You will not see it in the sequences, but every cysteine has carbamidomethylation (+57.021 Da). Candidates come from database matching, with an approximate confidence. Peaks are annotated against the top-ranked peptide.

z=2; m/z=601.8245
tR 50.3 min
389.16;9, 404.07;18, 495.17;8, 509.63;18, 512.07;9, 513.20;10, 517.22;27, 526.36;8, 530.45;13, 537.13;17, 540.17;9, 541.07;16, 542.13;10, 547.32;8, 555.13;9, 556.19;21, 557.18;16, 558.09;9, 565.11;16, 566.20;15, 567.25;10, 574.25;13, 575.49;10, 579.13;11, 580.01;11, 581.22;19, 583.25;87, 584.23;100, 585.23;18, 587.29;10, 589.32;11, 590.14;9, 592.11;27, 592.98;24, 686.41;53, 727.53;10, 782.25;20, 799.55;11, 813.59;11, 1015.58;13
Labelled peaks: 389.16: y3; 404.07: b3; 517.22: b4; 530.45: y9²⁺; 589.32: y5; 686.41: y6; 727.53: b6; 799.55: y7
Matches:
1. (+27.99)-DFILPISDVR: probable
Formula: C55H87N13O17; Calculated mass: 1201.6343 Da; Backbone bonds with an ion: 6 of 9; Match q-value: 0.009; Order taken from the database: F2-I3, D8-R10

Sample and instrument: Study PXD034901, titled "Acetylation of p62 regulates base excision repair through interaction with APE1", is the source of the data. Material from Homo sapiens was analysed. The sample: material: cells; genotype: Flag-p62 K264Q (acetylation-mimic) expression; treatment: pull-down bait Flag-p62-K264Q; extract: Flag-M2 affinity purification. enzyme=trypsin. The fragmentation method was CID, and the measurements were made on LTQ Orbitrap Elite. Low-resolution MS/MS; allow 0.5 m/z on fragment masses.